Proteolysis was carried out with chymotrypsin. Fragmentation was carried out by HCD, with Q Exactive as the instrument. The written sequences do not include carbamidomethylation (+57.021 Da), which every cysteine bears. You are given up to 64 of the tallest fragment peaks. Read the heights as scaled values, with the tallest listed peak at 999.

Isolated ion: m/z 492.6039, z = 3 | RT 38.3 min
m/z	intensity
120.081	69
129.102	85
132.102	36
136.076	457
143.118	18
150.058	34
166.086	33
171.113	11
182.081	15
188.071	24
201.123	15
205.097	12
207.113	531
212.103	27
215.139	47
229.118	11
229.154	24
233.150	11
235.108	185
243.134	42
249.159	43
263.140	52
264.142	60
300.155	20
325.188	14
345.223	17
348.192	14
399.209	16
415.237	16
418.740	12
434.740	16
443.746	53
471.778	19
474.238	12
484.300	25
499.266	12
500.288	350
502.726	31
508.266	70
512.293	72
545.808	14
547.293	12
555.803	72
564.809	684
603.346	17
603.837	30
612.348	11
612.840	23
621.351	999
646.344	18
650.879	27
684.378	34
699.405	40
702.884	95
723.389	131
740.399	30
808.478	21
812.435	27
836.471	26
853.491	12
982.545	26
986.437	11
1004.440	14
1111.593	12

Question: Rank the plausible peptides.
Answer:
  AYLEGLQGRAREL | firm

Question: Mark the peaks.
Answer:
132.102	y1
136.076	Y immonium
143.118	internal GL-CO
171.113	internal GL
207.113	a2
235.108	b2
243.134	y2-H2O
300.155	internal LEG
348.192	b3
415.237	y7^2
471.778	y8^2
500.288	y9^2
555.803	y10-H2O^2
564.809	y10^2
612.348	y11-H2O^2
612.840	y11-NH3^2
621.351	y11^2
684.378	y6-NH3
702.884	y12^2
812.435	y7-NH3
982.545	y9-NH3
1111.593	y10-NH3

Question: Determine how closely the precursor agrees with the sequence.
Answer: Theoretical m/z 492.6037; mass error +0.4 ppm.

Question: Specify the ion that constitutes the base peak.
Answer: It is y11^2 at m/z 621.351: the last 11 residues (LEGLQGRAREL), charge 2+.

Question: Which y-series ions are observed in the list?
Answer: y1, y7, y8, y9, y10, y11 and y12.

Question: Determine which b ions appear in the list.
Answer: b2 and b3.